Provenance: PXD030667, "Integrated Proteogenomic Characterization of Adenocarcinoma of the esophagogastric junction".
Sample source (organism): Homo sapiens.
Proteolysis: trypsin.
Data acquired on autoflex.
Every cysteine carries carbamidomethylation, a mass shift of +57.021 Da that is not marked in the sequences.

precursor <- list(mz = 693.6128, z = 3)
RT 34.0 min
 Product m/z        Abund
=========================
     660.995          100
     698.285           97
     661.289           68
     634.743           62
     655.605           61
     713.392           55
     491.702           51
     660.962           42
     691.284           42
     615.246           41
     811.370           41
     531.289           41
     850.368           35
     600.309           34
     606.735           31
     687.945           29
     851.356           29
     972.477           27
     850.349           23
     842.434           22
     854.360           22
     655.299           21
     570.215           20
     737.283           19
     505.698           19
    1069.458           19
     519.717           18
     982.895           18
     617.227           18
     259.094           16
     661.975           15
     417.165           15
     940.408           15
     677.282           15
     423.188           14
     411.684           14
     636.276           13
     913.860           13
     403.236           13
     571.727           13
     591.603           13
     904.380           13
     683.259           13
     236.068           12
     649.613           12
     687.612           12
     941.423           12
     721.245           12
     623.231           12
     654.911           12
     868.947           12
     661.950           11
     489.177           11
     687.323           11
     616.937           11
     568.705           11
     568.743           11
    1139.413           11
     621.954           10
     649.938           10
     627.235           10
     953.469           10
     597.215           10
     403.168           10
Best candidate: NPCHNGGLCEEIS[Phospho]QEVR [confident, 99%]
PTMs: phosphorylation on S13 | Formula: C79H128N27O33PS2 | Cleavages seen: 11 of 16 | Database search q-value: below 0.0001 | Protein: Lactadherin (MFGE8, Q08431) | Residues: 30-46 | Taxon: Homo sapiens | Order not fixed by the main ion series: P2-C3, H4-N5, E15-R17
Peak assignments: int. EE (259.094), y3 (403.236), b8-NH3 2+ (417.165), b9 2+ (505.698), y4 (531.289), b10 2+ (570.215), y5-H3PO4 (600.309), y9-NH3 2+ (606.735), y9 2+ (615.246), b5 (623.231), b11 2+ (634.743), y16 3+ (655.605), precursor-H3PO4 3+ (660.962), precursor-H2O 3+ (687.612), precursor-NH3 3+ (687.945), b12 2+ (691.284), y5 (698.285), y6-H3PO4 (713.392), b7 (737.283), y6 (811.370), y7-H3PO4 (842.434), b8 (850.368), y14 2+ (854.360), y7 (940.408), y16 2+ (982.895), y8 (1069.458), b10 (1139.413)